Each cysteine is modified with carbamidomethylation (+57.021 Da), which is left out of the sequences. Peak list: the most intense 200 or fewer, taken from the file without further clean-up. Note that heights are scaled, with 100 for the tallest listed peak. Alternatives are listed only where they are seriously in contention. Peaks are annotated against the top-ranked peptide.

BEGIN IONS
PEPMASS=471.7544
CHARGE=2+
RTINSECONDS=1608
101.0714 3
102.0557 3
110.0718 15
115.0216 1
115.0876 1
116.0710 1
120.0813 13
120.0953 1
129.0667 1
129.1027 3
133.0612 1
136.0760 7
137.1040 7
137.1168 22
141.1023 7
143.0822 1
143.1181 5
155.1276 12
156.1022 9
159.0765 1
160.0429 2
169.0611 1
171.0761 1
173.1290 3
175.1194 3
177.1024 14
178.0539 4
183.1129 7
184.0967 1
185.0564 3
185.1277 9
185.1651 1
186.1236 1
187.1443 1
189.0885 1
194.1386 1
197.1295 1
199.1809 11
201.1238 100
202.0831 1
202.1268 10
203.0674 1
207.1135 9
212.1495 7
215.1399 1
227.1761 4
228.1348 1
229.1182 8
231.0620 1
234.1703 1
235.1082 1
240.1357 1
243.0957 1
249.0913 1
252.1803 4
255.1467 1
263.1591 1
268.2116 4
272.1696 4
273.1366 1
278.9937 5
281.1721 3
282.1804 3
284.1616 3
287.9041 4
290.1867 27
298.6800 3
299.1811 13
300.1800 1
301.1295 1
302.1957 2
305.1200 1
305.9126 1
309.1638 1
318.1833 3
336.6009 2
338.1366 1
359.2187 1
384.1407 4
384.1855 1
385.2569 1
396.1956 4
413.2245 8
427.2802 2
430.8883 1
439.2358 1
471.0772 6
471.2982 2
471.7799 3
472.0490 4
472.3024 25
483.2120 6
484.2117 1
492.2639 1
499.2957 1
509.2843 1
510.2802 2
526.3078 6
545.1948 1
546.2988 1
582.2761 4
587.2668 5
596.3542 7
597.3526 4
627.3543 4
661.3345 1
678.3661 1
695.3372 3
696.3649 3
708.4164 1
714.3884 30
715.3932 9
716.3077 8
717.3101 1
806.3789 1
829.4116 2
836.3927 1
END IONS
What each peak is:
y1: 155.1276
y2: 212.1495
y3: 299.1811
y4: 413.2245
y4++: 207.1135
y5: 526.3078
y6: 627.3543
y7: 714.3884
b2: 229.1182
y1-H2O: 137.1168
y2-H2O: 194.1386
y3-H2O: 281.1721
y4-NH3: 396.1956
y5-NH3: 509.2843
y5-NH3++: 255.1467
a2: 201.1238
internal ST-H2O: 171.0761
internal TL-CO: 187.1443
internal ST: 189.0885
internal TL-H2O: 197.1295
internal NS: 202.0831
internal TL: 215.1399
internal LN: 228.1348
a2 iso1: 202.1268
y7 iso1: 715.3932
Top candidate: DISTLNSGK[Label:13C(6)15N(2)]
How sure: very strong
Also possible: n/a
Modified residues: a heavy SILAC label on K9
Formula: C32[13C]6H67N9[15N]2O16
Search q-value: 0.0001
Protein: Dolichyl-diphosphooligosaccharide--protein glycosyltransferase subunit 1 (RPN1, P04843)
Residues: 508-516
Observed mass: 941.494 Da
Residues whose order the peaks leave open: D1-I2

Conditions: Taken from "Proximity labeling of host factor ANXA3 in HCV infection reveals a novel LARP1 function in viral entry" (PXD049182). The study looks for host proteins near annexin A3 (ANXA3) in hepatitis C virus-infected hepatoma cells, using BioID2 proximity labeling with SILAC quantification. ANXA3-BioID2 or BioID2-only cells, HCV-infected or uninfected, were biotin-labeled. Sample conditions: organism: Homo sapiens; hepatitis C virus; strain: Huh7.5; material: cell lysate streptavidin pull-down; extract: biotinylated proteins, streptavidin enrichment, in-gel trypsin digest. The digesting enzyme was trypsin. MS/MS on Q Exactive, fragmentation by HCD.